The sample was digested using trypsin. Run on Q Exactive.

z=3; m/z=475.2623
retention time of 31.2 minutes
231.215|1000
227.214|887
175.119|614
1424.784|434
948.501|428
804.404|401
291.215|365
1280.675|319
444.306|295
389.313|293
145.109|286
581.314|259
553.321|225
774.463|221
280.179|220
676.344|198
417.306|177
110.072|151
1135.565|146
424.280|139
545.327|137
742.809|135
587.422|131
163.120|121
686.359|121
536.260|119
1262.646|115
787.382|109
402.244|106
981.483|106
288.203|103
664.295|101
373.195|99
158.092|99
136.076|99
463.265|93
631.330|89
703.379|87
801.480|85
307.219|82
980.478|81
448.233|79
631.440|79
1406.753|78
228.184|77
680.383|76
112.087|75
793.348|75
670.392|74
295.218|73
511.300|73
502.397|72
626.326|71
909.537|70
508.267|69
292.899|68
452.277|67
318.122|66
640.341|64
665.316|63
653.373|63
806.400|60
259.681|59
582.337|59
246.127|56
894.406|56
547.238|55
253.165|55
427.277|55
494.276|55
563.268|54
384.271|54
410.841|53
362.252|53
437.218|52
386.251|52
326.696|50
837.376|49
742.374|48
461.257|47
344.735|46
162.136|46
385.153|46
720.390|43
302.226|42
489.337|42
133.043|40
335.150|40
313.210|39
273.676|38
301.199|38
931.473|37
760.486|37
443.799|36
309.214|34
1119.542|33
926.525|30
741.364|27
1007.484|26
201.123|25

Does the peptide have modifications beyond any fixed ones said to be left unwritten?
Yes, it has an iTRAQ 4-plex tag on the N-terminus, an iTRAQ 4-plex tag on K1 and carbamidomethylation on C8.

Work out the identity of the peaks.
[(175.119, "y1 +R"), (335.150, "y2 +C(+57.02)"), (448.233, "y3 +L"), (664.295, "y5 +SE"), (793.348, "y6 +E"), (894.406, "y7 +T"), (1007.484, "y8 +L"), (417.306, "b1 +(+144.10)-K(+144.10)"), (631.440, "b3 +LT"), (760.486, "b4 +E"), (545.327, "b7 2+ +SEL"), (158.092, "y1-NH3"), (318.122, "y2-NH3"), (307.219, "b3-H2O 2+"), (389.313, "a1"), (502.397, "a2"), (112.087, "imm R-NH3"), (133.043, "imm C(cam)"), (145.109, "tag ion")]

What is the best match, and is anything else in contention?
1) (+144.10)-K(+144.10)LTESELC(+57.02)R (good)

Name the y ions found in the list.
y1, y2, y3, y5, y6, y7 and y8.